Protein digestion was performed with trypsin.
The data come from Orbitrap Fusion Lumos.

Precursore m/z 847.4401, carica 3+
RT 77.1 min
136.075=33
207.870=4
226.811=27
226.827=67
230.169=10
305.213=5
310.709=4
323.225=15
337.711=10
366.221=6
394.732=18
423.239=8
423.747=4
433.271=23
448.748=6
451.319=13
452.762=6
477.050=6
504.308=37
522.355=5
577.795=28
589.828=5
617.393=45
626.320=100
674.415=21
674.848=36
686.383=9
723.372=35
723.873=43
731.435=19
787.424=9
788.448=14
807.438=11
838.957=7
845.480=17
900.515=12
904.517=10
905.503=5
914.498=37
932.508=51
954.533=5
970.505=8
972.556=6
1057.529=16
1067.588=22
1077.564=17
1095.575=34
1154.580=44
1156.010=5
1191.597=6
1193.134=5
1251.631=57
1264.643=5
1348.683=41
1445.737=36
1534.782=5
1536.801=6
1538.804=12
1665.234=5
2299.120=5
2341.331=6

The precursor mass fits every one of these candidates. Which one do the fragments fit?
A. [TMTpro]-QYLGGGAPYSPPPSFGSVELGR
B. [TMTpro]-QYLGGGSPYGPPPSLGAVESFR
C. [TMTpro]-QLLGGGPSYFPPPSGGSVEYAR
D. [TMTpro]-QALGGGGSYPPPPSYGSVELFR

Option D. Per candidate, the matched b and y ions number 1 for A, 1 for B, 1 for C and 19 for D.

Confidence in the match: 99%
Fragment matches: y7 807.438; y8 +Y 970.505; y9 +S 1057.529; y10 +P 1154.580; y10^2 577.795; y11 +P 1251.631; y11^2 626.320; y12 +P 1348.683; y12^2 674.848; y13 +P 1445.737; y13^2 723.372; b1 +[TMTpro]-Q 433.271; b2 +A 504.308; b3 +L 617.393; b4 +G 674.415; b5 +G 731.435; b7 +GG 845.480; b8 +S 932.508; b9 +Y 1095.575; b8-H2O 914.498; b9-H2O 1077.564; a8 904.517; imm(Y) 136.075; whole tag 305.213; y13^2+i 723.873